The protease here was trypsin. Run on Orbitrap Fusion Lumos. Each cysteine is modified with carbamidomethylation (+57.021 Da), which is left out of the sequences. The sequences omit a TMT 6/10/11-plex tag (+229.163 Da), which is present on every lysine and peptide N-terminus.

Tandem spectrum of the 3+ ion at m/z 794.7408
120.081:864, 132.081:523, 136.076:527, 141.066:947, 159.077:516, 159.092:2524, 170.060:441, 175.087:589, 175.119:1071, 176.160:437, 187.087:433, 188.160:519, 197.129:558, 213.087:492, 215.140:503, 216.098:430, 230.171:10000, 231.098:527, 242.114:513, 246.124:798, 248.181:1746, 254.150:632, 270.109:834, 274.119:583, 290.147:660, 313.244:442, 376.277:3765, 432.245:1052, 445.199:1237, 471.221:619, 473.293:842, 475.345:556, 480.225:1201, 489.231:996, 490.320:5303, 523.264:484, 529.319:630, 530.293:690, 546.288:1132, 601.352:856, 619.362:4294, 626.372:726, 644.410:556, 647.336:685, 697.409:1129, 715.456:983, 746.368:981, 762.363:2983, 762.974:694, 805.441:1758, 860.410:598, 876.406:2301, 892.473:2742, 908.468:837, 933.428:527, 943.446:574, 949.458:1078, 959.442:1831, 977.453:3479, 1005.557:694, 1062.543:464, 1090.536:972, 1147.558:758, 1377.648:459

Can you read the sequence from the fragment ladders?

Neutral mass 2381.201 Da (precursor m/z 794.7408, 3+).

From a start of water plus a proton (19.018), the y ions read from the C-terminal end:
y1 376.277: +357.259 = K(+229.16)
y2 490.320: +114.043 = N
y3 619.362: +129.042 = E
y4 805.441: +186.079 = W
y5 892.473: +87.032 = S
y6 1005.557: +113.084 = L/I
The gap from the last y ion to the whole peptide (MH+) is 1376.65, which corresponds to residues left unassigned

For the b series, read from the N-terminus and start from a proton (1.007):
b? 432.245: +431.238 = possibly A + M, or D + S, after taking off the terminal +229.16 (order not shown)
b? 546.288: +114.043 = N
b? 647.336: +101.048 = T
b? 762.363: +115.027 = D
b? 876.406: +114.043 = N
b? 977.453: +101.047 = T
b? 1090.536: +113.083 = L/I
b? 1147.558: +57.022 = G
b? 1377.648: +230.090 = possibly E + T, or M + V (order not shown)

Combined: <gap 431.238>NTDNTLG<gap 230.090>LSWENK. These steps give only the mass of each gap. Mass does not tell L from I, so L stands for either.

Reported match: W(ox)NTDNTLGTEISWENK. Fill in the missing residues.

431.238: (tmt)-W(ox), 431.237 by calculation
230.090: TE, 230.090 by calculation
The peptide's calculated mass is 2381.190 Da.

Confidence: 90%
Matched peaks:
376.277: y1
490.320: y2
619.362: y3
805.441: y4
892.473: y5
1005.557: y6
432.245: b1
546.288: b2
647.336: b3
762.363: b4
876.406: b5
977.453: b6
1090.536: b7
1147.558: b8
1377.648: b10
473.293: y2-NH3
601.352: y3-H2O
959.442: b6-H2O
949.458: a6
1062.543: a7
141.066: int. GT-H2O
159.077: int. GT
197.129: int. TL-H2O
213.087: int. TE-H2O
215.140: int. TL
216.098: int. NT
231.098: int. TE
246.124: int. SW-CO
274.119: int. SW
159.092: W immonium
230.171: tag ion